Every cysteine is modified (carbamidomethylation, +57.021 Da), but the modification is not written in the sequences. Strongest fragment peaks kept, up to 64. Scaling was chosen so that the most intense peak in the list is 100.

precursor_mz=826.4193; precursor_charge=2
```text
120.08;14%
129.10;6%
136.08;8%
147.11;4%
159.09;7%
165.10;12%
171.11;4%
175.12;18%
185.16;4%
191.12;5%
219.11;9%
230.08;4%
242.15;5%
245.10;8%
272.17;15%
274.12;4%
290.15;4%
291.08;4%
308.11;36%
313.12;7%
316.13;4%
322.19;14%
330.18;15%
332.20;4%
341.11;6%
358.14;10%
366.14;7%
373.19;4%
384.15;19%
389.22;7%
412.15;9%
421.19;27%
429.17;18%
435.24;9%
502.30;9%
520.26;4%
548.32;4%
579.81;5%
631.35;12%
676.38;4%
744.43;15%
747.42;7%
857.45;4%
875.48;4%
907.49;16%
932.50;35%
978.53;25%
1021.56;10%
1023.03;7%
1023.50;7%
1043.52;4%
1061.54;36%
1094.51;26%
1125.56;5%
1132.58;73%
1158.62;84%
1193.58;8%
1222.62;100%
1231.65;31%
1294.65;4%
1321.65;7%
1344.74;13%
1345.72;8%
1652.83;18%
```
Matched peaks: 120.08 imm. F | 136.08 imm. Y | 175.12 y1 | 272.17 y2 | 308.11 b2 | 373.19 int. CLV | 421.19 b3 | 435.24 y3 | 520.26 b4 | 548.32 y4 | 676.38 y5 | 747.42 y6 | 875.48 y7 | 932.50 y8 | 1061.54 y9 | 1132.58 y10 | 1231.65 y11 | 1344.74 y12
Suggested sequence: FCLVAEGQAQLYPR, probability 0.99
Modified residues: only the fixed ones | Theoretical neutral mass: 1650.8188 Da | Backbone bonds with an ion: 12 of 13 | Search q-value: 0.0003 | Protein: 3'(2'),5'-bisphosphate nucleotidase CysQ (cysQ, A0A427KQH5) | Residues: 184-197 | Organism: Enterobacter cloacae | Order not shown by the fragments: F1-C2

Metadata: This sample is of Enterobacter cloacae origin. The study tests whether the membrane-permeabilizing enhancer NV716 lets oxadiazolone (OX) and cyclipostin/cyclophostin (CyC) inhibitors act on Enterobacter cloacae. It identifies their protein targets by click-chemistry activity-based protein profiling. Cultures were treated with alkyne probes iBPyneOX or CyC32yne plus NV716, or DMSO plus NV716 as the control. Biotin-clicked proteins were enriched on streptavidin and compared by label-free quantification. Experimental condition: strain: ATCC 23355; material: cell lysate; extract: streptavidin enrichment of click-labelled proteins. Proteins were proteolysed with trypsin. Recorded on Q Exactive Plus. Fragment m/z values are singly charged equivalents where a charge could be assigned, and as recorded otherwise.